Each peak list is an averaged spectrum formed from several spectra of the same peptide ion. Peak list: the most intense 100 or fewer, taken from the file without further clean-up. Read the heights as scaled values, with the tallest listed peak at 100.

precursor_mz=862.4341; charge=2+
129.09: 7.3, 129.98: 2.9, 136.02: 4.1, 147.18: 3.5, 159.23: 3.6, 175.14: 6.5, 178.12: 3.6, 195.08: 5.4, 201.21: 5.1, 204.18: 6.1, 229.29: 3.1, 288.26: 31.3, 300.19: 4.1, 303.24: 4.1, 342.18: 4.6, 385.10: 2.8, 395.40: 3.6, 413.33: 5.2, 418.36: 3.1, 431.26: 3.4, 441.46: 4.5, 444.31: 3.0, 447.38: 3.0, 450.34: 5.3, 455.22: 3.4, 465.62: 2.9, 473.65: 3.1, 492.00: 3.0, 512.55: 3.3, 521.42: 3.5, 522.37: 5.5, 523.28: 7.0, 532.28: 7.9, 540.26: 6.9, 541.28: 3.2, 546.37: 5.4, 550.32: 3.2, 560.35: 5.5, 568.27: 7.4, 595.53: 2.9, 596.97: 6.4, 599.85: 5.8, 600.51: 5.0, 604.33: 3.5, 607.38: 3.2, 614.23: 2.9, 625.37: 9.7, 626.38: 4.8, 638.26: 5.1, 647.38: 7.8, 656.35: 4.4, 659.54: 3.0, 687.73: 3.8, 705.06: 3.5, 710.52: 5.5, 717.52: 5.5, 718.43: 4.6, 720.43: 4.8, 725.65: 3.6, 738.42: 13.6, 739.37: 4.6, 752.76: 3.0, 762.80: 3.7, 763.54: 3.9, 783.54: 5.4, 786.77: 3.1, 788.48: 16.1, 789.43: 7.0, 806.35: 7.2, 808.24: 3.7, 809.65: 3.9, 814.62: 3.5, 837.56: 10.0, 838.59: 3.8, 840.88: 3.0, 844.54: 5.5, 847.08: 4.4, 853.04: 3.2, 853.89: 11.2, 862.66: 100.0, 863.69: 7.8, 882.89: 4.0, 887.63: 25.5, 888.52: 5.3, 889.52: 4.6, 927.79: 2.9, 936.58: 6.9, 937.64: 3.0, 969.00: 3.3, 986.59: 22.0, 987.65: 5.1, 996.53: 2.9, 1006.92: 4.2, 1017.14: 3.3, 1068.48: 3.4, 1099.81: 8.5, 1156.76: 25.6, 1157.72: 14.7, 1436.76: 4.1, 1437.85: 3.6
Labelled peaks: y1+ +R (175.14), y4+ +EDL (532.28), y6+ +NA (717.52), y7+ +A (788.48), y8+ +V (887.63), y8++ (444.31), y9+ +V (986.59), y10+ +L (1099.81), y11+ +G (1156.76), y13++ +DH (705.06), b2+ +LS (201.21), b4+ +DD (431.26), b5+ +H (568.27), b6+ +G (625.37), b7+ +L (738.42), b8+ +V (837.56), b9+ +V (936.58), b14+ (1436.76), b4-H2O+ (413.33), b5-H2O+ (550.32), b6-H2O+ (607.38), b7-H2O+ (720.43), a5+ (540.26), y2+ or a3+ (288.26), precursor-H2O++ (853.89), b6+ M+1 (626.38), b7+ M+1 (739.37), y7+ M+1 (789.43), b8+ M+1 (838.59), y8+ M+1 (888.52), b9+ M+1 (937.64), y9+ M+1 (987.65), y11+ M+1 (1157.72), b14+ M+1 (1437.85)
Shortlist:
  LSDDHGLVVANAEDLR 99%
Molecular formula: C72H118N22O27; Calculated monoisotopic mass: 1722.8537 Da; Matched intensity: 45%; Bonds covered: 12 of 15; Order taken from the database: L1-S2, N11-A12, E13-D14

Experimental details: The specimen is from Zea mays. Spectra were acquired by HCD fragmentation. The fragment scans are low resolution (about ±0.5 m/z).